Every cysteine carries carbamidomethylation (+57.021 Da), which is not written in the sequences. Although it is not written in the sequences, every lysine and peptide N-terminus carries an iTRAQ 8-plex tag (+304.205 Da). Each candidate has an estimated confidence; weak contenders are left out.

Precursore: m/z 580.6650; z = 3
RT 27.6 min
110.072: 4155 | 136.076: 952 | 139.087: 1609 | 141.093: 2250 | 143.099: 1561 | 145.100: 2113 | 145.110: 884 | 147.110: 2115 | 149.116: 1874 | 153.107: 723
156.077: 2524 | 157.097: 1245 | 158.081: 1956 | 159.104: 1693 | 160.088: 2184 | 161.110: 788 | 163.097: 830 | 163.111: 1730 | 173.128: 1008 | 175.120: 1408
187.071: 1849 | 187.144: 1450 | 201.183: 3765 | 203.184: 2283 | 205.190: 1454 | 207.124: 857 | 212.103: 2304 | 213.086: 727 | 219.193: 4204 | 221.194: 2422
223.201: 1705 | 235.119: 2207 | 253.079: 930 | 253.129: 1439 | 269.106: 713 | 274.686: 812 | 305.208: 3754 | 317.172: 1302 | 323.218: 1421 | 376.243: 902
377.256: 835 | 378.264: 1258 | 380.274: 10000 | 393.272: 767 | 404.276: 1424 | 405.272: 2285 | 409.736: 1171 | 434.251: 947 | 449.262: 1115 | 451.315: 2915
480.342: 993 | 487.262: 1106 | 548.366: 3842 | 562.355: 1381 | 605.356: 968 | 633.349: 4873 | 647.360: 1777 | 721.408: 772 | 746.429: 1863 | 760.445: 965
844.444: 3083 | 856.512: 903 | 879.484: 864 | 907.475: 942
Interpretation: VNEVPHPDPK, 99%
Elemental formula: C64[13C]14H126N20[15N]2O22; Monoisotopic mass: 1738.9827 Da; Intensity explained: 19%; Backbone bonds with an ion: 6 of 9; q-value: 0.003; Protein match: Acylamino-acid-releasing enzyme (C7M84_013419, A0A423SW39); Location: 406-415; Taxon: Penaeus vannamei; Neutral mass: 1738.973 Da
Fragment annotation:
y(1)	451.315
y(2)	548.366
y(2)++	274.686
y(4)	760.445
b(1)	404.276
b(3)	647.360
b(4)	746.429
y(5)-H2O	879.484
H immonium	110.072
intact tag	305.208

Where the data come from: Sample source (organism): Penaeus vannamei. Sample conditions: material: hepatopancreas; treatment: white spot syndrome virus infection; time: 12 h post infection. Digestion enzyme: trypsin. Mass spectrometer: Q Exactive HF.